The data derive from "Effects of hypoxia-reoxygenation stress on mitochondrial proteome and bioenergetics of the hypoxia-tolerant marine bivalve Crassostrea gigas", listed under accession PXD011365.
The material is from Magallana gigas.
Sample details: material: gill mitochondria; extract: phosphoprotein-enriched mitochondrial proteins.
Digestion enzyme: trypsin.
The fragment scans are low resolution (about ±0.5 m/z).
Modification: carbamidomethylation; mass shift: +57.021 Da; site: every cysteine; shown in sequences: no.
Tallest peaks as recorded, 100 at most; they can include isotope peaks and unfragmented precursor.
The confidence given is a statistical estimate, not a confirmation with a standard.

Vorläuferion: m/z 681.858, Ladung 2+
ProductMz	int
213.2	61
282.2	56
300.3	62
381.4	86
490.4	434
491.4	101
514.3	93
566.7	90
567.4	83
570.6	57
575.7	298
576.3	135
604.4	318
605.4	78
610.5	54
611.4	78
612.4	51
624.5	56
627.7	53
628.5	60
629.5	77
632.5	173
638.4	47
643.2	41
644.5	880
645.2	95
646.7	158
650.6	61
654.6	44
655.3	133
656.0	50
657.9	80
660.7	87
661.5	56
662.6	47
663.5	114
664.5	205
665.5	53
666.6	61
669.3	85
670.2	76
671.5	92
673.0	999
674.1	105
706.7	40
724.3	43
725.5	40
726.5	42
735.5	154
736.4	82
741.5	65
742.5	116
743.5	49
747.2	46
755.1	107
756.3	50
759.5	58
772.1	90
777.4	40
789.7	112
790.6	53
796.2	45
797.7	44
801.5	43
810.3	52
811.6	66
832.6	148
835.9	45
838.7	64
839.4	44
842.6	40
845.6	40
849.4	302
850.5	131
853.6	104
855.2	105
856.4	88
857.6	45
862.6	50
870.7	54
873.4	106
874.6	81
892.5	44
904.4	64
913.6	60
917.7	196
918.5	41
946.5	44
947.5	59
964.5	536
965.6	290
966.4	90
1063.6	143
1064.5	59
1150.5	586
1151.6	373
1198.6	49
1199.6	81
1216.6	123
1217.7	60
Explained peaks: 213.2: b2, 282.2: b3-H2O, 300.3: b3, 381.4: b4-H2O, 490.4: y4, 491.4: y4 M+1, 514.3: b5, 604.4: y5, 605.4: y5 M+1, 611.4: b6-NH3, 628.5: b6, 632.5: y11++, 673.0: p-H2O++, 735.5: y6, 736.4: y6 M+1, 741.5: b7-H2O, 742.5: b7-NH3, 743.5: b7-NH3 M+1, 759.5: b7, 849.4: y7, 850.5: y7 M+1, 873.4: b8, 946.5: y8-H2O, 947.5: y8-NH3, 964.5: y8, 965.6: y8 M+1, 1063.6: y9, 1064.5: y9 M+1, 1150.5: y10, 1151.6: y10 M+1, 1198.6: b11-H2O, 1199.6: b11-NH3, 1216.6: b11, 1217.7: b11 M+1
Match: VLSVDNMNPFVK - 0.99
Mods: none
Calculated monoisotopic mass: 1361.7013 Da
Matched intensity: 51%
Bonds covered: 9 of 11
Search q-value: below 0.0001